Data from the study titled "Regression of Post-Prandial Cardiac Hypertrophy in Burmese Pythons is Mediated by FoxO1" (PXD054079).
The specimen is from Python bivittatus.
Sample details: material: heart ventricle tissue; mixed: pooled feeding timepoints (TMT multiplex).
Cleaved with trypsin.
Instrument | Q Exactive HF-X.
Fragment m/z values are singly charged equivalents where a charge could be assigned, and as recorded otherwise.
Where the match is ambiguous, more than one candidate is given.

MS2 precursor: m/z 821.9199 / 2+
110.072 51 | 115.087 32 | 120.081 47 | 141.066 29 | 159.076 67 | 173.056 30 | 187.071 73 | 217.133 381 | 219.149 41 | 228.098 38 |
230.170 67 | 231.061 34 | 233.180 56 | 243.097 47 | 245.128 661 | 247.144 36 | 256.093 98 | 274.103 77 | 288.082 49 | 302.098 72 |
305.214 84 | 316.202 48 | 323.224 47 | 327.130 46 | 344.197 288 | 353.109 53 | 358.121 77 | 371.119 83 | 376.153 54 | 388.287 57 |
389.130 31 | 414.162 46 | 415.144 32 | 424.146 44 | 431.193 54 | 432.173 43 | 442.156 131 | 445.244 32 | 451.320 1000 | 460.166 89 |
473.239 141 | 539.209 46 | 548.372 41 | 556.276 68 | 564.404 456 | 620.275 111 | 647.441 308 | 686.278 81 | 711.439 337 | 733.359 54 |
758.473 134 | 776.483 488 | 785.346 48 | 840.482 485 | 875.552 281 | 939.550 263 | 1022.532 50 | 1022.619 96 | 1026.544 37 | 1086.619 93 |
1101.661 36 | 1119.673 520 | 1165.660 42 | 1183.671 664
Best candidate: ADDGTPFVEM[Oxidation]IK[TMTpro] (firm, 99%)
Error: +0.5 ppm
Explained intensity: 85%
Backbone bonds with an ion: 9 of 11
From protein: Fructose-bisphosphate aldolase (ALDOC, A0A9F2RCU9)
Position in protein: 97-108
Protein's organism: Python bivittatus
Stretches of unproven order: A1-D2, G4-T5
Fragment ions: 451.320 (y1), 564.404 (y2), 711.439 (y3), 840.482 (y4), 939.550 (y5), 1086.619 (y6), 1183.671 (y7), 187.071 (b2), 302.098 (b3), 460.166 (b5), 647.441 (y3-CH4SO), 776.483 (y4-CH4SO), 875.552 (y5-CH4SO), 1022.619 (y6-CH4SO), 1119.673 (y7-CH4SO), 1165.660 (y7-H2O), 442.156 (b5-H2O), 539.209 (b6-H2O), 686.278 (b7-H2O), 785.346 (b8-H2O), 159.076 (a2), 274.103 (a3), 432.173 (a5), 173.056 (internal DG), 217.133 (internal PF-CO), 219.149 (internal FV-CO), 231.061 (internal DD), 245.128 (internal PF), 247.144 (internal FV), 288.082 (internal DDG), 344.197 (internal PFV), 376.153 (internal VEM[Oxidation]), 389.130 (internal DDGT), 445.244 (internal TPFV), 473.239 (internal PFVE), 620.275 (internal PFVEM[Oxidation]), 733.359 (internal PFVEM[Oxidation]I), 120.081 (imm. F), 305.214 (whole tag)